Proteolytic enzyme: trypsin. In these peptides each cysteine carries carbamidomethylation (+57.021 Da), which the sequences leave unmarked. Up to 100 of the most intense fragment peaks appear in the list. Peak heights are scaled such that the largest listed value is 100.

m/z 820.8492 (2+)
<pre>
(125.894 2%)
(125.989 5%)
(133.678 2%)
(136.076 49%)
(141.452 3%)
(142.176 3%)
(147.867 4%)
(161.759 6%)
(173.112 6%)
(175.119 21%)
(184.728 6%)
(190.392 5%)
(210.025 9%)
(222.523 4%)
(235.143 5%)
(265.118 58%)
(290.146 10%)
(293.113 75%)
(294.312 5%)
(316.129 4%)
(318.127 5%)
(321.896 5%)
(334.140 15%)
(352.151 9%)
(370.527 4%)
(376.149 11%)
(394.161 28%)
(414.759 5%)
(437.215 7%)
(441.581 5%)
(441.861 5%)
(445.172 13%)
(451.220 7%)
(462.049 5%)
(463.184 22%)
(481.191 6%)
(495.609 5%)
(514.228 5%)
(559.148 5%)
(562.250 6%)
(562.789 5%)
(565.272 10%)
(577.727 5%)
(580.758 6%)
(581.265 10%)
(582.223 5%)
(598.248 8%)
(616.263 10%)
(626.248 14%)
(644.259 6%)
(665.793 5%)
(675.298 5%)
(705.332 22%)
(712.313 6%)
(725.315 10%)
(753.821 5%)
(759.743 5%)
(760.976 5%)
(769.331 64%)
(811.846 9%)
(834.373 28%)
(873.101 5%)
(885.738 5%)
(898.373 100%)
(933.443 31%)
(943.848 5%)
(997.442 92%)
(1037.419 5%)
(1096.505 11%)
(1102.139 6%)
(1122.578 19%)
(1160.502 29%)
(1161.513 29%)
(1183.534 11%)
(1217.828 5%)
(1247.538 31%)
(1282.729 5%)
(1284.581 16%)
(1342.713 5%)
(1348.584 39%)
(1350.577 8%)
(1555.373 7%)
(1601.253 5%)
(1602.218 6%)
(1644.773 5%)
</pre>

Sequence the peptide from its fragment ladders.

The precursor ion (m/z 820.8492, charge 2+) has a neutral mass of 1639.684 Da.

y ladder as read from the C-terminus, with water plus a proton (19.018) as the base:
y1 175.119: +156.101 = R
y2 290.146: +115.027 = D
y3 437.215: +147.069 = F
y4 565.272: +128.057 = Q
y5 712.313: +147.041 = M(+15.99)
y6 769.331: +57.018 = G
y7 898.373: +129.042 = E
y8 997.442: +99.069 = V
y9 1160.502: +163.060 = Y
y10 1247.538: +87.036 = S
y11 1348.584: +101.046 = T
End of the y ladder to MH+: 292.11 = possibly E + Y (order not shown)

In the b series, reading runs from the N-terminus and begins at a proton (1.007):
b2 293.113: +292.106 = possibly E + Y (order not shown)
b3 394.161: +101.048 = T
b4 481.191: +87.030 = S
b5 644.259: +163.068 = Y

Sequence with mass gaps: [gap 292.106]TSYVEGM[Oxidation]QFDR.

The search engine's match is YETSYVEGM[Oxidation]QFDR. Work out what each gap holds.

YE weighs 292.106, for the gap of 292.106.
The whole peptide comes to 1639.682 Da, against 1639.684 measured.

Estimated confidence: confident
Explained peaks:
ion	m/z
y1	175.119
y2	290.146
y3	437.215
y4	565.272
y5	712.313
y6	769.331
y7	898.373
y8	997.442
y9	1160.502
y9^2+	580.758
y10	1247.538
y11	1348.584
b2	293.113
b3	394.161
b4	481.191
b5	644.259
y6-CH4SO	705.332
y7-CH4SO	834.373
y8-CH4SO	933.443
y9-CH4SO	1096.505
y10-CH4SO	1183.534
y11-CH4SO	1284.581
y11-H2O^2+	665.793
b3-H2O	376.149
b4-H2O	463.184
b5-H2O	626.248
b6-H2O	725.315
a2	265.118
a5	616.263
p-H2O^2+	811.846
ETS internal	318.127
TSY-H2O internal	334.140
TSY internal	352.151
TSYV internal	451.220
Y immonium	136.076
y9 isotope	1161.513